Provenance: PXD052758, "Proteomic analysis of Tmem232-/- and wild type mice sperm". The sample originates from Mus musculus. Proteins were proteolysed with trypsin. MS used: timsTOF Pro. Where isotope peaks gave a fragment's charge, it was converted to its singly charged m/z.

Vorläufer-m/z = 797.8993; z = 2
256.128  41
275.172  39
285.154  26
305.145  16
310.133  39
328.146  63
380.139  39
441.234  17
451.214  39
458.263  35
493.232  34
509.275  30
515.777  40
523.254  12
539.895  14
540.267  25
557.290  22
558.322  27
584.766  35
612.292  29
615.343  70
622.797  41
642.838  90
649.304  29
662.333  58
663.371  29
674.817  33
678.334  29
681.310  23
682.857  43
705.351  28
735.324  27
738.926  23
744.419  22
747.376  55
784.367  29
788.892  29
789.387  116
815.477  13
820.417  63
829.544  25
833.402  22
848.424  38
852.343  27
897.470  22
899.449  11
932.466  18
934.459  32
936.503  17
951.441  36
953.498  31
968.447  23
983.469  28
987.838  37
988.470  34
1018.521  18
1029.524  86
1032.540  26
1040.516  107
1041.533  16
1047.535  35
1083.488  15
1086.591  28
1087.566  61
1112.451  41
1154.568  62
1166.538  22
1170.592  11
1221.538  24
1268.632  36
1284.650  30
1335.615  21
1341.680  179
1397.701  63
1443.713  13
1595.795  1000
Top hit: TPELNSGPHLEC[Carbamidomethyl]IK
Confidence: 0.90
Modifications: carbamidomethylation on C12
Formula: C68H111N19O23S
Calculated mass: 1593.7821 Da
Precursor error: +1.2 ppm
Intensity explained: 14%
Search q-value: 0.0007
Precursor neutral mass: 1593.784 Da
Order taken from the database: P2-E3, G7-C12, I13-K14
Fragment annotation: 789.387 [parent-NH3++], 1040.516 [y9], 328.146 [b3], 1154.568 [y10], 747.376 [y13++], 953.498 [y8], 788.892 [parent-H2O++], 681.310 [b7-H2O], 1335.615 [b12], 441.234 [b4]